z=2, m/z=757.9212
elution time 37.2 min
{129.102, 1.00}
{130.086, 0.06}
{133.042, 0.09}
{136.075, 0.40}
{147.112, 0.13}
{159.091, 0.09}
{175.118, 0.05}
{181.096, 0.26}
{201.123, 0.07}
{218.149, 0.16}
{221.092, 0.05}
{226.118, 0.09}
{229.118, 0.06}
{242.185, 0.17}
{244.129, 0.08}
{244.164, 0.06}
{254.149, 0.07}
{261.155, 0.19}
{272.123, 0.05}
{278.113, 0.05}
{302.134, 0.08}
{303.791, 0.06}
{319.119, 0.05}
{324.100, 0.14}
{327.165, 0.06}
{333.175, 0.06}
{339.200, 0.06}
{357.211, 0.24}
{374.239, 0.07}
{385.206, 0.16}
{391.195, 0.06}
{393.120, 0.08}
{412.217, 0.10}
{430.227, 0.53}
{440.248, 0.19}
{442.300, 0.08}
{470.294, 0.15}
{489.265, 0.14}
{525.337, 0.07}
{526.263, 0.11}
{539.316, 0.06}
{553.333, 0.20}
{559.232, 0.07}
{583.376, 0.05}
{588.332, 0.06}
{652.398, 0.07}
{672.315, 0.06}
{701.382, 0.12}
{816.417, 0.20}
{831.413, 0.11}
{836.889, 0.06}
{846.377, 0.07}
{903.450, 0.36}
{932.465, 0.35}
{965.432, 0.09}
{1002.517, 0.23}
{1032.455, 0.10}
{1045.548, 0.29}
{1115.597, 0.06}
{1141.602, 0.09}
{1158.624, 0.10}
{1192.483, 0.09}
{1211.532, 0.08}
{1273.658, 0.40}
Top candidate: LKDIITNEVDLNK
Reliability: 99%
Precursor mass error: -4.8 ppm | Intensity explained: 44% | Cleavages seen: 11 of 12 | Source protein: Reticulocalbin-2-like (LOC116288785, A0A6P8HFX3) | Position in protein: 146-158 | Stretches of unproven order: N7-E8
Ions assigned: 129.102 (y1-18) | 130.086 (y1-17) | 147.112 (y1) | 242.185 (b2) | 244.129 (y2-17) | 261.155 (y2) | 339.200 (b3-18) | 357.211 (b3) | 374.239 (y3) | 442.300 (a4) | 470.294 (b4) | 489.265 (y4) | 583.376 (b5) | 588.332 (y5) | 701.382 (y12^2+) | 831.413 (y7) | 932.465 (y8) | 1045.548 (y9) | 1141.602 (b10) | 1158.624 (y10) | 1273.658 (y11)

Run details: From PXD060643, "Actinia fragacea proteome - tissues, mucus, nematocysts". organism=Actinia fragacea. Recorded for this sample: extract: SDT buffer protein extract, trypsin digest. Cleavage enzyme: trypsin. How were the spectra acquired? On Q Exactive HF, using HCD.